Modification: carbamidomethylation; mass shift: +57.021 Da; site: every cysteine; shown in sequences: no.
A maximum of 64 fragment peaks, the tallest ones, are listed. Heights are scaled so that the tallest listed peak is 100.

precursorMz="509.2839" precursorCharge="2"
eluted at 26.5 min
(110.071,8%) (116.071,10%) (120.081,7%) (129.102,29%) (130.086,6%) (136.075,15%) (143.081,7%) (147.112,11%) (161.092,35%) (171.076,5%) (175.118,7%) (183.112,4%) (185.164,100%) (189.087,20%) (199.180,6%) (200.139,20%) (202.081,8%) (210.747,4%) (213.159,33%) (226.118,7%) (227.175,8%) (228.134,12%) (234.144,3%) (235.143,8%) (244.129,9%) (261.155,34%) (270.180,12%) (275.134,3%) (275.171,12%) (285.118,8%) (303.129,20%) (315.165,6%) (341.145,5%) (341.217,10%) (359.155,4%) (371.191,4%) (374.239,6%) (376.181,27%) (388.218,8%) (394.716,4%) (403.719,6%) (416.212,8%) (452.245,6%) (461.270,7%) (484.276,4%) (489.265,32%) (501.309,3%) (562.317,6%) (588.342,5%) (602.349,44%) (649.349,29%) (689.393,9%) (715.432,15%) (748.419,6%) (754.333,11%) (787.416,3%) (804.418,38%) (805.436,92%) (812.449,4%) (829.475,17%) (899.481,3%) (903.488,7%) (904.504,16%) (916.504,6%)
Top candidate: TSNILIDNK
Estimated confidence: very high, 99%
Close rivals: -
Modified residues: none
Explained intensity: 40%
Backbone bonds with an ion: 8 of 8
From protein: Ankyrin-3-like (LOC116290152, A0A6P8H994)
Protein positions: 319-327
Neutral mass: 1016.553 Da
Residues the ladder does not order: none
Fragment ions:
- 147.112: y(1)
- 261.155: y(2)
- 376.181: y(3)
- 489.265: y(4)
- 602.349: y(5)
- 715.432: y(6)
- 829.475: y(7)
- 916.504: y(8)
- 189.087: b(2)
- 303.129: b(3)
- 416.212: b(4)
- 129.102: y(1)-H2O
- 130.086: y(1)-NH3
- 244.129: y(2)-NH3
- 359.155: y(3)-NH3
- 812.449: y(7)-NH3
- 899.481: y(8)-NH3
- 171.076: b(2)-H2O
- 285.118: b(3)-H2O
- 161.092: a(2)
- 275.134: a(3)
- 388.218: a(4)
- 315.165: int(SNI)
- 341.217: int(NIL)
Likely also present: IVGVSTSVGAK, 2+, precursor 509.30. Ions: b(2) 213.159, b(3) 270.180, y(3) 275.171, y(4) 374.239, y(5) 461.270, y(6) 562.317, y(7) 649.349, y(8) 748.419, y(9) 805.436, y(10) 904.504

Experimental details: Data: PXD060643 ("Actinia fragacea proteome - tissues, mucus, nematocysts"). Source organism: Actinia fragacea. Recorded for this sample: material: nematocysts; extract: SDT buffer protein extract, trypsin digest. Proteolysis was carried out with trypsin. The peptides were measured on Q Exactive HF.